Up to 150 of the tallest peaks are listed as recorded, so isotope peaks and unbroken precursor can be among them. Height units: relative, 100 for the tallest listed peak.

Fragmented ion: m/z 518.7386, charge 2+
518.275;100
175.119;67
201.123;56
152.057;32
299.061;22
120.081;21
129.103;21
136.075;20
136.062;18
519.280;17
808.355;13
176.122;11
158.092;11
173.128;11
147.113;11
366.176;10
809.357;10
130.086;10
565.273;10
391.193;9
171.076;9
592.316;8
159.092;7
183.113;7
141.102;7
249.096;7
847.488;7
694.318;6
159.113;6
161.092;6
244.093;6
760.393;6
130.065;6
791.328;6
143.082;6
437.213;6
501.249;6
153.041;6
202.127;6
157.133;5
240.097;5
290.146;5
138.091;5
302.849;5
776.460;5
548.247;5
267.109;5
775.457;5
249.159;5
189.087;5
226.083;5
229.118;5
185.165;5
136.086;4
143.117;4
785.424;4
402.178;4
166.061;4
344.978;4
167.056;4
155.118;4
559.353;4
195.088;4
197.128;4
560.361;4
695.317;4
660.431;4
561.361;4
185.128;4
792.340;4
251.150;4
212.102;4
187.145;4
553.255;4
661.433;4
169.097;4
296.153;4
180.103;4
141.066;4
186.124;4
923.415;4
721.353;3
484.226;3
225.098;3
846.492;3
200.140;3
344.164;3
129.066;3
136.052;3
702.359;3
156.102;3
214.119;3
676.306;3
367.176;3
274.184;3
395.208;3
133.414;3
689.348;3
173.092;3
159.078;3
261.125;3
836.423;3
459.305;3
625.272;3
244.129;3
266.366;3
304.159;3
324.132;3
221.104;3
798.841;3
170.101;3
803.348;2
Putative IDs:
- DLNEQFDR, 99%
Modifications: none
Precursor error: +0.5 ppm
Matched intensity: 28%
Cleavages seen: 6 of 7
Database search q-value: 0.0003
Observed mass: 1035.463 Da
Order not fixed by the main ion series: D1-L2
Fragment annotation:
immonium F 120.081
y1-17 158.092
y1 175.119
y1 isotope 176.122
a2 201.123
a2 isotope 202.127
b2 229.118
y2 290.146
y3 437.213
y4-17 548.247
y4 565.273
y5-18 676.306
y5 694.318
y5 isotope 695.317
y6-17 791.328
y6 808.355
y6 isotope 809.357

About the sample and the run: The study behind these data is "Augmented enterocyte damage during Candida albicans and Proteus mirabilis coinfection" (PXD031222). Species listed for the study: Candida albicans and Proteus mirabilis HI4320. Conditions of this sample: strain: HI4320; medium: KBM cell culture medium; treatment: none (unconditioned medium); time: 5 h. Enzyme: trypsin. MS used: Q Exactive HF.